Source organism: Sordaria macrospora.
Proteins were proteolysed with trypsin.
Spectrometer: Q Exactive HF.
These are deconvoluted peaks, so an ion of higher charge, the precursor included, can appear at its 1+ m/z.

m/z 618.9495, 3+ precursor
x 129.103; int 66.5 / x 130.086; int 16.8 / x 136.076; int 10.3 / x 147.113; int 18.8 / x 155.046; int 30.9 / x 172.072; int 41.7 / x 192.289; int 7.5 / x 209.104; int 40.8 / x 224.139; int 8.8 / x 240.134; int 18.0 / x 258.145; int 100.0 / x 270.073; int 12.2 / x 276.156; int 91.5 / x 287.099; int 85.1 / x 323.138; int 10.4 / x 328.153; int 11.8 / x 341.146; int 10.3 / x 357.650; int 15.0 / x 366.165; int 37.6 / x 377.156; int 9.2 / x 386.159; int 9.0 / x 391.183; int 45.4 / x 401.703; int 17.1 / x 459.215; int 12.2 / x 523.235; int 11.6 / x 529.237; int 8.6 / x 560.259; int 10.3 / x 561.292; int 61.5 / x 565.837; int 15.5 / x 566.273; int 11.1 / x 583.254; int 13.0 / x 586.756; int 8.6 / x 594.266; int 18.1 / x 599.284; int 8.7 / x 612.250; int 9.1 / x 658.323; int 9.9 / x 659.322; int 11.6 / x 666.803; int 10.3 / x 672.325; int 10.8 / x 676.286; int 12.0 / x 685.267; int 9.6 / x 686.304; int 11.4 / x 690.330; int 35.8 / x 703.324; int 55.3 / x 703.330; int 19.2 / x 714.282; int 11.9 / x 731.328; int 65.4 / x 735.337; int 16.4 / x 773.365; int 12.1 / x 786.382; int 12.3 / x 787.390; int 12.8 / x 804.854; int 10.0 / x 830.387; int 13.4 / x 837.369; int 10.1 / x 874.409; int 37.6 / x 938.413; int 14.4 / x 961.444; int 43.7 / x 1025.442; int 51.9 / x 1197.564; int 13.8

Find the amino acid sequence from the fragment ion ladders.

Precursor: m/z 618.9495; charge: 3+; neutral mass: 1853.827 Da.

Reading the y ions from the C-terminus, with water plus a proton (19.018) as the start:
y1 147.113: +128.095 = K
y2 276.156: +129.043 = E
y3 391.183: +115.027 = D
y5 561.292: +170.109 = a gap that fits A + V, or G + L/I (order open)
y6 690.330: +129.038 = E
y7 837.369: +147.039 = M(+15.99)
y8 938.413: +101.044 = T
y9 1025.442: +87.029 = S
Delta (MH+ - last y): 829.39 = an unread stretch

b series, read from the N-terminus, starting from a proton (1.007):
b2 172.072: +171.065 = a gap that fits G + N (order open)
b3 287.099: +115.027 = D
b5 523.235: +236.136 = a gap that fits H + V (order open)
b6 594.266: +71.031 = A
b7 731.328: +137.062 = H
b8 830.387: +99.059 = V

Combined: <171.065>D<236.136>AHVSTM(+15.99)E<170.109>DEK. These steps give only the mass of each gap.

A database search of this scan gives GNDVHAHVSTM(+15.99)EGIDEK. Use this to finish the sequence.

The gap of 171.065 is GN, calculated 171.064.
The gap of 236.136 is VH, calculated 236.127.
The gap of 170.109 is GI, calculated 170.106.
Total: 1853.821 Da calculated, 1853.827 Da from the precursor.

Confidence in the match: 99%
Peak identities:
y1 +K: 147.113
y2 +E: 276.156
y3 +D: 391.183
y5 +GI: 561.292
y6 +E: 690.330
y7 +M(+15.99): 837.369
y8 +T: 938.413
y9 +S: 1025.442
y12++ +AHV: 666.803
y13++ +H: 735.337
b2 +GN: 172.072
b3 +D: 287.099
b5 +VH: 523.235
b6 +A: 594.266
b7 +H: 731.328
b7++: 366.165
b8 +V: 830.387
b9++ +S: 459.215
b11++ +TM(+15.99): 583.254
b13++ +EG: 676.286
y1-H2O: 129.103
y1-NH3: 130.086
y2-H2O: 258.145
y6-H2O: 672.325
y7-CH4SO: 773.365
y9-CH4SO: 961.444
b2-NH3: 155.046
b3-NH3: 270.073
b7-NH3: 714.282
b7-NH3++: 357.650
a7: 703.330
int HA: 209.104